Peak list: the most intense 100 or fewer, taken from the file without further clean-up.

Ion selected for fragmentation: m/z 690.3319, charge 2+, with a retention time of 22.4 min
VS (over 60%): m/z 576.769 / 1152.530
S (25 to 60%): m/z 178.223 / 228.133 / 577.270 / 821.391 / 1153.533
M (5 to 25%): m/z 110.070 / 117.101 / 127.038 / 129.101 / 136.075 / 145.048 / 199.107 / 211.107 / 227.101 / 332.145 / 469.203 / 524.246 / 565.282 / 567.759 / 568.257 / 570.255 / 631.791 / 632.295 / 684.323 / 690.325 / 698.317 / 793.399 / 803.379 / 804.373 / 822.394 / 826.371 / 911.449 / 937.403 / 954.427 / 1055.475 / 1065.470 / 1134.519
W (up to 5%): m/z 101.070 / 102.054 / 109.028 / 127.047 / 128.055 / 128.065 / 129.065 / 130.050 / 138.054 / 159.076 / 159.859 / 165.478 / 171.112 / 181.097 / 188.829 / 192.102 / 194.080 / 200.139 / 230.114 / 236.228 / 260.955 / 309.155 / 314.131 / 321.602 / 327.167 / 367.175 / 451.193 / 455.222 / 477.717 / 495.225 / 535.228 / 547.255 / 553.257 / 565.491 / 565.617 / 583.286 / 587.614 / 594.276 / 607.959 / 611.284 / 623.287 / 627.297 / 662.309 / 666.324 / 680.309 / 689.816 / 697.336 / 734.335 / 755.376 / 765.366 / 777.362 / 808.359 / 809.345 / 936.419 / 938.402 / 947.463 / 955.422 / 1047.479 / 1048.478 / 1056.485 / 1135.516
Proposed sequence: VQPTQQQTHPES
Probability: 0.99
Chemical formula: C57H90N18O22; Intensity explained: 62%; Protein match: Bifunctional inhibitor/plant lipid transfer protein/seed storage helical domain-containing protein (LOC123396758, A0A8I6WNF0); Position in protein: 29-40; Measured neutral mass: 1378.649 Da
What each peak is:
* 101.070 = imm. Q
* 102.054 = imm. E
* 110.070 = imm. H
* 171.112 = int. PT-CO
* 181.097 = int. PT-H2O
* 199.107 = int. PT
* 200.139 = a2
* 211.107 = b2-NH3
* 227.101 = int. PE
* 228.133 = b2
* 230.114 = int. TQ
* 309.155 = int. QPT-H2O
* 314.131 = y3-H2O
* 327.167 = int. QPT
* 332.145 = y3
* 367.175 = int. QTH
* 451.193 = y4-H2O
* 455.222 = int. QPTQ
* 469.203 = y4
* 477.717 = y8++
* 567.759 = y10-H2O++
* 568.257 = y10-H2O++ isotope
* 570.255 = y5
* 576.769 = y10++
* 577.270 = y10++ isotope
* 583.286 = int. PTQQQ
* 631.791 = y11-H2O++
* 632.295 = y11-H2O++ isotope
* 680.309 = y6-H2O
* 698.317 = y6
* 808.359 = y7-H2O
* 809.345 = y7-NH3
* 826.371 = y7
* 911.449 = b8
* 936.419 = y8-H2O
* 937.403 = y8-NH3
* 938.402 = y8-NH3 isotope
* 954.427 = y8
* 955.422 = y8 isotope
* 1055.475 = y9
* 1056.485 = y9 isotope
* 1134.519 = y10-H2O
* 1135.516 = y10-H2O isotope
* 1152.530 = y10
* 1153.533 = y10 isotope

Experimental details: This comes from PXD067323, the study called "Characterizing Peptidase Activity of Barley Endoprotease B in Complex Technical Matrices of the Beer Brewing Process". Species in the dataset: Hordeum vulgare subsp. vulgare and Komagataella phaffii. Digestion: none; peptides measured without protease treatment. Setup: Orbitrap Fusion Lumos, HCD.